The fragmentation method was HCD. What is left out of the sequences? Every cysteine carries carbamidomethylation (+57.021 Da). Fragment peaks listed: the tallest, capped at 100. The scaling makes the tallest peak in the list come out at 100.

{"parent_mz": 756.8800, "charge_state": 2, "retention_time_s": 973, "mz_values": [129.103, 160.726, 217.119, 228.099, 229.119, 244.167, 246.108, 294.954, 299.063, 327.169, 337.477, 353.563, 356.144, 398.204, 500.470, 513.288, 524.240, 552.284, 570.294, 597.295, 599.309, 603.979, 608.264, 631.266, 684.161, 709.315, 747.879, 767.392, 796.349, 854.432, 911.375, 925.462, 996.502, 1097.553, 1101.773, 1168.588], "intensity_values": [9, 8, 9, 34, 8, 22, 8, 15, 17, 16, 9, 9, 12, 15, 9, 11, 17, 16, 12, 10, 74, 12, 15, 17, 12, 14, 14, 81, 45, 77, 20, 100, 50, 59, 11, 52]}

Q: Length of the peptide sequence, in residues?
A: It has 16 residues.

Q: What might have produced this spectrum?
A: GSTVATAASPAPEEPK, probability 99%

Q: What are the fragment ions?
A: 244.167 -> y2, 599.309 -> y5, 767.392 -> y7, 854.432 -> y8, 925.462 -> y9, 996.502 -> y10, 1097.553 -> y11, 1168.588 -> y12, 246.108 -> b3, 129.103 -> y1-H2O, 228.099 -> b3-H2O, 327.169 -> b4-H2O, 398.204 -> b5-H2O, 570.294 -> b7-H2O, 747.879 -> parent-H2O++, 356.144 -> int PEE, 524.240 -> int PAPEE

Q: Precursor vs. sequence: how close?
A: The theoretical m/z is 756.8807, which gives an error of -0.9 ppm.

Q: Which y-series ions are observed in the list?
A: y2, y5, y7, y8, y9, y10, y11 and y12.

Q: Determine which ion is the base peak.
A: m/z 925.462 is due to y9, that is, the last 9 residues (ASPAPEEPK), charge 1+.

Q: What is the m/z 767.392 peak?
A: What appears at m/z 767.392 is y7, namely the last 7 residues (PAPEEPK), charge 1+.